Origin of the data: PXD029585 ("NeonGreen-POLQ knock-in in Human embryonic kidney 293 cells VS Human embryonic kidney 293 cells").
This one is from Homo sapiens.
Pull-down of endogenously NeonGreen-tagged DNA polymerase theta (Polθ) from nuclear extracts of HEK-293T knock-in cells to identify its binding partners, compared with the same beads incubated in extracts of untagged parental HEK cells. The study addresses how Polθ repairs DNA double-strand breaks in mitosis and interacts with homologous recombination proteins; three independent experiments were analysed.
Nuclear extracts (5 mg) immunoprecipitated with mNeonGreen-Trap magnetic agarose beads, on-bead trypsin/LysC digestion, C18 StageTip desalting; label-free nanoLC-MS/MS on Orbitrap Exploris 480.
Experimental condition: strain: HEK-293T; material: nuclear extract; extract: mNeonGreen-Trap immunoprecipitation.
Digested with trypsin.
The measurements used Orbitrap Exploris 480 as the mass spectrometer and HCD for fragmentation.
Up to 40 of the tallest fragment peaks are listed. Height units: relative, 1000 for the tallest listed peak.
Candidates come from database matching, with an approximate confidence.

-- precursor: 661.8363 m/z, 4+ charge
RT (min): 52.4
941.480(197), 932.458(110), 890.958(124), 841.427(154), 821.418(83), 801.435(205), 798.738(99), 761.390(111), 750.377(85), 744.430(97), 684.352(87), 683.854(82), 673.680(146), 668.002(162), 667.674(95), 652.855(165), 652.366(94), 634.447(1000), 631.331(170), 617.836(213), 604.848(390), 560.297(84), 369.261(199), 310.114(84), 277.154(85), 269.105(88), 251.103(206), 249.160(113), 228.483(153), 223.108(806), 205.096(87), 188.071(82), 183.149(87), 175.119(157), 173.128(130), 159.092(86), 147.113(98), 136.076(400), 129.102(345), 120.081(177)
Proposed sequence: SYIYVHTVSLDKGENHGIAWQAR (probable)
Chemical formula: C119H178N34O35 | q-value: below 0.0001 | From protein: Protein SERAC1 (SERAC1, Q96JX3) | Species: Homo sapiens | Order taken from the database: S1-Y2, I3-V5, S9-D11, K12-H16, G17-I18, W20-A22
Labelled peaks:
941.480(197) "y17++", 932.458(110) "?", 890.958(124) "y16++", 841.427(154) "y15++", 821.418(83) "?", 801.435(205) "y7", 798.738(99) "y21+++", 761.390(111) "?", 750.377(85) "?", 744.430(97) "?", 684.352(87) "y12++ M+1", 683.854(82) "y12++", 673.680(146) "y18+++", 668.002(162) "?", 667.674(95) "?", 652.855(165) "?", 652.366(94) "?", 634.447(1000) "?", 631.331(170) "y5", 617.836(213) "?", 604.848(390) "?", 560.297(84) "y4", 369.261(199) "?", 310.114(84) "?", 277.154(85) "int(YI)", 269.105(88) "?", 251.103(206) "b2", 249.160(113) "int(YI-CO)", 228.483(153) "?", 223.108(806) "a2", 205.096(87) "?", 188.071(82) "?", 183.149(87) "?", 175.119(157) "y1", 173.128(130) "?", 159.092(86) "immonium W", 147.113(98) "?", 136.076(400) "immonium Y", 129.102(345) "?", 120.081(177) "?"